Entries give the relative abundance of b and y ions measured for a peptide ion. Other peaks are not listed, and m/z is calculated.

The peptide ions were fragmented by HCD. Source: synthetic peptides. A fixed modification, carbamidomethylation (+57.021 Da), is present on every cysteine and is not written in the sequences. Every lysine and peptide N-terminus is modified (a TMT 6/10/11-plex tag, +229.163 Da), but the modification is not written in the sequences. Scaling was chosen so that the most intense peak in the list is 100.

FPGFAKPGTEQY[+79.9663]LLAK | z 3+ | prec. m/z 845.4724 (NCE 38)
1428.734 <20>(y10) 1331.681 <4>(y9) 1274.660 <3>(y8)
1173.612 <1>(y7) 1106.676 <9>(b6) 1080.071 <24>(b15^2)
1079.589 <29>(y15^2) 1044.569 <8>(y6) 1002.552 <3>(y13^2)
988.010 <7>(b13^2) 931.468 <7>(b12^2) 929.018 <2>(y12^2)
916.511 <7>(y5) 893.499 <4>(y11^2) 809.953 <8>(b11^2)
749.418 <11>(b5) 745.924 <13>(b10^2) 714.870 <6>(y10^2)
681.403 <8>(b9^2) 678.381 <10>(b4) 673.481 <14>(y4)
630.879 <4>(b8^2) 560.397 <27>(y3) 553.842 <40>(b6^2)
531.313 <4>(b3) 474.291 <3>(b2) 447.313 <37>(y2)
377.239 <100>(b1) 376.276 <43>(y1)

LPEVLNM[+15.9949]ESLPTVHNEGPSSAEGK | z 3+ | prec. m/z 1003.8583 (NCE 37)
1638.828 <5>(y14) 1371.739 <9>(b10) 1341.660 <15>(y11)
1258.655 <9>(b9) 1204.601 <37>(y10) 1090.558 <26>(y9)
961.515 <71>(y8) 904.494 <43>(y7) 903.487 <5>(b14^2)
895.545 <32>(b6) 819.918 <17>(y14^2) 807.441 <10>(y6)
781.502 <42>(b5) 720.409 <20>(y5) 671.333 <33>(y11^2)
668.418 <49>(b4) 633.377 <24>(y4) 569.350 <38>(b3)
562.340 <27>(y3) 433.297 <59>(y2) 376.276 <60>(y1)
343.254 <100>(b1)

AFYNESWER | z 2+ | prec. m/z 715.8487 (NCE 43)
1130.490 <10>(y8) 983.422 <7>(y7) 941.457 <18>(b6)
854.425 <24>(b5) 820.358 <6>(y6) 725.382 <35>(b4)
706.315 <5>(y5) 611.339 <30>(b3) 577.273 <32>(y4)
490.241 <7>(y3) 448.276 <52>(b2) 304.162 <9>(y2)
301.207 <56>(b1) 175.119 <100>(y1)

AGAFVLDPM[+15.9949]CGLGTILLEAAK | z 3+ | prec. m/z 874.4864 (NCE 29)
1635.807 <2>(b14) 1477.738 <6>(b12) 1364.654 <4>(b11)
1314.819 <4>(y11) 1307.633 <6>(b10) 1147.602 <14>(b9)
1144.714 <14>(y9) 1087.692 <6>(y8) 986.645 <10>(y7)
903.514 <100>(b7) 873.561 <45>(y6) 859.973 <4>(y14^2)
788.487 <29>(b6) 760.477 <43>(y5) 675.403 <20>(b5)
647.393 <57>(y4) 576.334 <8>(b4) 518.350 <41>(y3)
447.313 <43>(y2) 429.266 <4>(b3) 376.276 <45>(y1)

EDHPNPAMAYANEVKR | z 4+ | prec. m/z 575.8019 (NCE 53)
1179.668 <1>(y8) 945.568 <1>(y6) 631.445 <1>(y3)
611.299 <18>(b3) 590.338 <2>(y8^2) 554.819 <2>(y7^2)
474.240 <100>(b2) 460.227 <1>(b6^2) 411.701 <7>(b5^2)
359.213 <24>(b1) 316.226 <2>(y3^2) 306.153 <7>(b3^2)
175.119 <17>(y1)

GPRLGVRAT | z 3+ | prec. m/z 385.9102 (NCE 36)
809.519 <4>(b6) 710.451 <3>(b5) 616.378 <39>(y6)
540.346 <2>(b3) 503.294 <89>(y5) 446.272 <13>(y4)
435.269 <11>(y8^2) 405.263 <37>(b6^2) 386.743 <1>(y7^2)
384.244 <8>(b2) 355.729 <44>(b5^2) 347.204 <11>(y3)
327.218 <4>(b4^2) 287.192 <100>(b1) 270.676 <38>(b3^2)
191.103 <6>(y2) 120.066 <28>(y1)

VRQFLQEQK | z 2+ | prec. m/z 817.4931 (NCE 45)
1130.652 <16>(b7) 1001.609 <7>(b6) 873.551 <15>(b5)
633.377 <15>(y3) 613.398 <7>(b3) 504.334 <19>(y2)
485.340 <30>(b2) 376.276 <100>(y1) 329.239 <36>(b1)

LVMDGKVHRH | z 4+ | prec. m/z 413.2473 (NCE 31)
688.390 <21>(b4) 669.902 <3>(b8^2) 654.364 <5>(y9^2)
604.830 <19>(y8^2) 601.373 <10>(b7^2) 573.363 <16>(b3)
551.838 <34>(b6^2) 548.305 <10>(y4) 539.309 <68>(y7^2)
498.971 <11>(b9^3) 481.796 <39>(y6^2) 453.285 <7>(y5^2)
449.237 <29>(y3) 442.323 <100>(b2) 403.556 <4>(y8^3)
343.254 <67>(b1) 321.533 <33>(y6^3) 312.178 <19>(y2)
274.656 <6>(y4^2) 225.122 <10>(y3^2) 156.077 <48>(y1)

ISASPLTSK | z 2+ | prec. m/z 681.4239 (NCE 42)
1019.593 <41>(y8) 986.572 <7>(b8) 932.561 <15>(y7)
899.540 <12>(b7) 861.524 <34>(y6) 798.492 <27>(b6)
774.492 <100>(y5) 685.408 <6>(b5) 677.440 <10>(y4)
588.355 <99>(b4) 564.355 <77>(y3) 501.323 <83>(b3)
466.784 <5>(y7^2) 463.308 <68>(y2) 430.286 <97>(b2)
376.276 <84>(y1) 343.254 <92>(b1)

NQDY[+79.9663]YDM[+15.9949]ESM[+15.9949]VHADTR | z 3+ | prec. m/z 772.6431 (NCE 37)
1255.454 <2>(b7) 1108.419 <21>(b6) 1061.468 <1>(y9)
993.392 <8>(b5) 932.425 <4>(y8) 845.393 <2>(y7)
830.328 <26>(b4) 698.358 <12>(y6) 604.755 <1>(y10^2)
599.290 <26>(y5) 587.299 <31>(b3) 472.272 <6>(b2)
466.716 <3>(y8^2) 462.231 <16>(y4) 423.200 <3>(y7^2)
391.194 <8>(y3) 349.683 <2>(y6^2) 344.213 <7>(b1)
300.148 <12>(y5^2) 276.167 <100>(y2) 175.119 <7>(y1)

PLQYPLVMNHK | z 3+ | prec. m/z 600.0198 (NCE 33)
1285.718 <4>(b9) 1230.687 <2>(y8) 1171.675 <4>(b8)
1067.623 <9>(y7) 1040.634 <21>(b7) 970.571 <4>(y6)
941.566 <45>(b6) 857.486 <15>(y5) 828.482 <3>(b5)
758.418 <50>(y4) 736.418 <40>(y10^2) 731.429 <100>(b4)
711.892 <5>(b10^2) 627.378 <52>(y3) 615.847 <7>(y8^2)
568.366 <83>(b3) 534.315 <16>(y7^2) 513.335 <58>(y2)
440.307 <15>(b2) 429.247 <21>(y5^2) 379.713 <33>(y4^2)
376.276 <89>(y1) 327.223 <1>(b1) 314.192 <26>(y3^2)
257.171 <48>(y2^2)

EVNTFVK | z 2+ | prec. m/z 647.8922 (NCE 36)
936.572 <56>(y6) 919.509 <49>(b6) 837.503 <56>(y5)
820.440 <58>(b5) 723.460 <30>(y4) 673.372 <37>(b4)
622.413 <37>(y3) 572.324 <29>(b3) 475.344 <37>(y2)
458.281 <43>(b2) 376.276 <81>(y1) 359.213 <100>(b1)

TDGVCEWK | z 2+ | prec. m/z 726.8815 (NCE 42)
1122.545 <4>(y7) 1077.487 <3>(b7) 1007.518 <13>(y6)
950.497 <2>(y5) 891.408 <21>(b6) 851.428 <17>(y4)
762.365 <18>(b5) 691.398 <11>(y3) 602.335 <27>(b4)
562.355 <43>(y2) 504.263 <6>(y6^2) 503.266 <49>(b3)
446.245 <100>(b2) 376.276 <67>(y1) 331.218 <32>(b1)